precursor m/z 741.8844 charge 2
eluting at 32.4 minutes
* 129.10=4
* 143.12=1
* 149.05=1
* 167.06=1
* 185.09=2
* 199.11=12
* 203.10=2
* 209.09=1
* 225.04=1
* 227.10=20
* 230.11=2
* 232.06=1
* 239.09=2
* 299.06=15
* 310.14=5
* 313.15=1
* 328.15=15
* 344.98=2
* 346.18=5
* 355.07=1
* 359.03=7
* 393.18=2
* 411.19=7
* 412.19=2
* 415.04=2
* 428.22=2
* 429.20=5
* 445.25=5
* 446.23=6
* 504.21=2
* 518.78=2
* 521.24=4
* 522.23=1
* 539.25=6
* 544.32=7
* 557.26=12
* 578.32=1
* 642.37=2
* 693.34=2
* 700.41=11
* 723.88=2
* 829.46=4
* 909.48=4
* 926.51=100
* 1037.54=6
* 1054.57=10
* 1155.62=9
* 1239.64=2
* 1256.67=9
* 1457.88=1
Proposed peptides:
1. PETTQPEGVVVNGR | 99%
Modified residues: none; Molecular formula: C62H103N19O23; Calculated mass: 1481.7474 Da; Precursor mass error: +4.6 ppm; Matched intensity: 81%; Protein's organism: Homo sapiens; Neutral mass: 1481.754 Da; Order not fixed by the main ion series: P1-E2, G8-V9, N12-R14
Peaks accounted for:
185.09	int TT-H2O
199.11	a2
203.10	int TT
209.09	b2-H2O
227.10	b2
230.11	int TQ
310.14	b3-H2O
328.15	b3
346.18	y3
411.19	b4-H2O
412.19	int QPEG
428.22	int TTQP
429.20	b4
445.25	y4
518.78	y10-H2O 2+
539.25	b5-H2O
544.32	y5
557.26	b5
578.32	y11 2+
700.41	y7
829.46	y8
909.48	y9-NH3
926.51	y9
1037.54	y10-NH3
1054.57	y10
1155.62	y11
1239.64	y12-NH3
1256.67	y12

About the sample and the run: Sample from Homo sapiens. Fragmentation technique: HCD.